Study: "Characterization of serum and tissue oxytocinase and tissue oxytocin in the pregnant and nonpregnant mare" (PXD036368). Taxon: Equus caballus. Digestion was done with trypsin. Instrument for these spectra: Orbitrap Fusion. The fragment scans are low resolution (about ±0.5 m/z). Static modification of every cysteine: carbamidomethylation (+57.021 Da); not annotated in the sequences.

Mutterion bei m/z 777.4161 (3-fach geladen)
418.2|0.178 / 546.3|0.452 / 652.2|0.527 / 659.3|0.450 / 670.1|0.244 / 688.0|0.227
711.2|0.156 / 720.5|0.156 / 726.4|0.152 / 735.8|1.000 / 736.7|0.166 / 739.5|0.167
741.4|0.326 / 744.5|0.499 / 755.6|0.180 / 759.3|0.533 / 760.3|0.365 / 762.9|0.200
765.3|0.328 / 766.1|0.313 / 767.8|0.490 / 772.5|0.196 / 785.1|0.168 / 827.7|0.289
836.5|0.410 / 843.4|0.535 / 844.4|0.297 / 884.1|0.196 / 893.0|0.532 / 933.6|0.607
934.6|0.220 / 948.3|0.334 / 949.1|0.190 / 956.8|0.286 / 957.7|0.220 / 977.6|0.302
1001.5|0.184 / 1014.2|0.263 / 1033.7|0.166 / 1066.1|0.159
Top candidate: TAIKEQLNSSNSTIAILQNER
P(correct): 0.90
Modifications: none
Calculated mass: 2329.2238 Da
Error: +1.2 ppm
Share of listed intensity explained: 38%
Bond coverage: 6 of 20
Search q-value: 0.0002
Precursor neutral mass: 2329.226 Da
Order not shown by the fragments: T1-T13, N19-R21
Explained peaks: y3+ at 418.2, y4+ at 546.3, y5+ at 659.3, b13++ at 688.0, b14++ at 744.5, y6+ at 772.5, b16-H2O++ at 827.7, b16++ at 836.5, y7+ at 843.4, y7+ 13C at 844.4, b17-H2O++ at 884.1, b17++ at 893.0, y8+ or b18++ at 956.8, b19++ or y18-H2O++ at 1014.2